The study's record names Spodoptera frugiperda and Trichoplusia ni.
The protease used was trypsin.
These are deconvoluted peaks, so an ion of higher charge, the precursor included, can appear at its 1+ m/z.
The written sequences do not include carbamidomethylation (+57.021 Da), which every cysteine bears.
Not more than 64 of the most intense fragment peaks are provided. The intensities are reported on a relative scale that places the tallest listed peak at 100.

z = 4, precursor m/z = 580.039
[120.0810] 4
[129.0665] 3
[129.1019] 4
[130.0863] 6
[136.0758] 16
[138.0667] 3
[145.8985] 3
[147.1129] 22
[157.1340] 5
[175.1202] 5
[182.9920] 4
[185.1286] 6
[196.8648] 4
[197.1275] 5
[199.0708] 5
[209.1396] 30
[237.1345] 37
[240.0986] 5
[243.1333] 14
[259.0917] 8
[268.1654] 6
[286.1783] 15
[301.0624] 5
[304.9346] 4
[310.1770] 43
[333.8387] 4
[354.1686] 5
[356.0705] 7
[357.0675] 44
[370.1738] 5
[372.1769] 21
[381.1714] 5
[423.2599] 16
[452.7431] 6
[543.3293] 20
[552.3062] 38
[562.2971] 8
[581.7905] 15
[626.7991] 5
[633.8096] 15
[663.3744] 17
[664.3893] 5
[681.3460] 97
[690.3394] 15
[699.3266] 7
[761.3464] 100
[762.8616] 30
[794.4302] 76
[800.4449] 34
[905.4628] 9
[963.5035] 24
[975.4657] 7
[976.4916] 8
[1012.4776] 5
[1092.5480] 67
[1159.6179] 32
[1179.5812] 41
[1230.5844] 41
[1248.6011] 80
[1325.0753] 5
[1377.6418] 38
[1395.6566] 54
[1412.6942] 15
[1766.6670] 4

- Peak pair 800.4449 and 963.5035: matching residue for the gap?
  With a residue mass of 163.0633, tyrosine (Y) matches the gap of 163.0586.

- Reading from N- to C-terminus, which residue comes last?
  Lysine [K].

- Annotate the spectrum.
  y1 +K at 147.11, y2 +Y at 310.18, y3 +L at 423.26, y4 +E at 552.31, y5 +E at 681.35, y6 +L at 794.43, b2 +HV at 237.13, b7 at 800.44, b8 +Y at 963.50, b9 +E at 1092.55, b10 +S at 1179.58, b11^2 +S at 633.81, b12 +E at 1395.66, y1-H2O at 129.10, y1-NH3 at 130.09, y7-NH3 at 905.46, y7-H2O^2 at 452.74, b11-H2O at 1248.60, b12-H2O at 1377.64, a2 at 209.14, internal EL at 243.13, internal EE at 259.09, internal LEE-H2O at 354.17, internal LEE at 372.18, imm Y at 136.08

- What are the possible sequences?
  #1 HVAELLHYESSEQLEELYK: 99%

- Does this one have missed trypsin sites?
  No missed sites.

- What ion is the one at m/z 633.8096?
  mz=633.8096; ion=b11^2; description=the first 11 residues (HVAELLHYESS), charge 2+

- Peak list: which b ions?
  b2, b7, b8, b9, b10, b11 and b12.

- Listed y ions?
  y1, y2, y3, y4, y5 and y6.